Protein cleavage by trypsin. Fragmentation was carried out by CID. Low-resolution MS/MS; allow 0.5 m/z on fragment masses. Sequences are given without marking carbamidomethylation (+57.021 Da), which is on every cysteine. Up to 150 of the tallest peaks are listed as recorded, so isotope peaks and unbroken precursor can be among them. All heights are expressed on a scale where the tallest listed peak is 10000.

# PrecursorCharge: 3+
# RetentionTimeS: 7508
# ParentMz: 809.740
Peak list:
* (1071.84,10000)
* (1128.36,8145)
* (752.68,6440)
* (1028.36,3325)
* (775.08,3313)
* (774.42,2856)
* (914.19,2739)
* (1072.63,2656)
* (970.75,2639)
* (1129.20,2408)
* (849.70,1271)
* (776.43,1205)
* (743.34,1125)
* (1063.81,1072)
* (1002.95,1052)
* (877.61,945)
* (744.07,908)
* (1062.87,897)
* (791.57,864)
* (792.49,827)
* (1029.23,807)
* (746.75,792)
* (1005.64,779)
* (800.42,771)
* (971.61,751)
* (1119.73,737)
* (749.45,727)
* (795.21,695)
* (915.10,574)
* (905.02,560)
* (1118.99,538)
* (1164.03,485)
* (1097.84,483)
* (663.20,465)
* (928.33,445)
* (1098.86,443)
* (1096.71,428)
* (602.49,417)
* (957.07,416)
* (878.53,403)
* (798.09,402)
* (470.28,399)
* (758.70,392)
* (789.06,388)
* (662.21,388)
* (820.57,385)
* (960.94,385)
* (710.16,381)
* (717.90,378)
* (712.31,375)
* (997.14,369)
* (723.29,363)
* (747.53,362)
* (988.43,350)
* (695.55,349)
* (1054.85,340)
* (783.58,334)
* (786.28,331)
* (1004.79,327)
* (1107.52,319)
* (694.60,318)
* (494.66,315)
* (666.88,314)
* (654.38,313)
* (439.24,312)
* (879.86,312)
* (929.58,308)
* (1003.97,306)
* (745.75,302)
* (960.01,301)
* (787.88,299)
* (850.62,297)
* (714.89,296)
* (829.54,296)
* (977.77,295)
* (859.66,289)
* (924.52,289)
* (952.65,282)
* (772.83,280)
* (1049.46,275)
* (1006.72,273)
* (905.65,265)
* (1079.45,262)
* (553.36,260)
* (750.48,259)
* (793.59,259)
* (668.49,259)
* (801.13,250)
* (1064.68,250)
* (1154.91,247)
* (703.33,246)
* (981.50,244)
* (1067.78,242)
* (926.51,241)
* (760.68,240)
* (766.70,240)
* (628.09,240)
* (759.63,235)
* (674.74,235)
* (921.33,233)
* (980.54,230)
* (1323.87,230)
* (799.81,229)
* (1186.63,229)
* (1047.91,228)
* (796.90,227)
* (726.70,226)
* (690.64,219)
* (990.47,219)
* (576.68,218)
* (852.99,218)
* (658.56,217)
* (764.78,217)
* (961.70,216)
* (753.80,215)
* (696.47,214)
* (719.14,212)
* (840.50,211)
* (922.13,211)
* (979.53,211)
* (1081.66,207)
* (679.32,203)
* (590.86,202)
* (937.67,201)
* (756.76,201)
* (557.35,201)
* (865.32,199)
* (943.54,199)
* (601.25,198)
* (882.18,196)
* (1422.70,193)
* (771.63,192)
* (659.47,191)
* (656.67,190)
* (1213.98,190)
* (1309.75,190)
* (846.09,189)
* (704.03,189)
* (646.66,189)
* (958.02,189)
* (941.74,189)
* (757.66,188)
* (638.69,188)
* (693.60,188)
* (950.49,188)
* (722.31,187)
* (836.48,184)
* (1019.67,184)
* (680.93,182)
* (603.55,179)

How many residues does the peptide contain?
Residues: 21.

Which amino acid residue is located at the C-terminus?
Residue: lysine (K).

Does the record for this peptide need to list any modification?
Yes. What should be reported: a heavy SILAC label on K21.

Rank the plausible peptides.
1) TALSDIEVIHEDVQGAFYHFK[Label:13C(6)15N(2)] (very strong, 99%)

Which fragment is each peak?
y5+ (749.45), y7+ (877.61), y12++ (743.34), y14++ (849.70), y15++ (914.19), y16++ (970.75), y17++ (1028.36), y18++ (1071.84), y19++ (1128.36), y19+++ (752.68), b8+ (829.54), b19++ (1063.81), y5+ 13C (750.48), y7+ 13C (878.53)

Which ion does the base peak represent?
At m/z 1071.84 the ion is y18++, which denotes the last 18 residues (SDIEVIHEDVQGAFYHFK), charge 2+.

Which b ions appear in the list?
b8 and b19.

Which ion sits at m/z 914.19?
The m/z 914.19 peak is y15++, meaning the last 15 residues (EVIHEDVQGAFYHFK), charge 2+.

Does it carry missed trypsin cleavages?
It has none.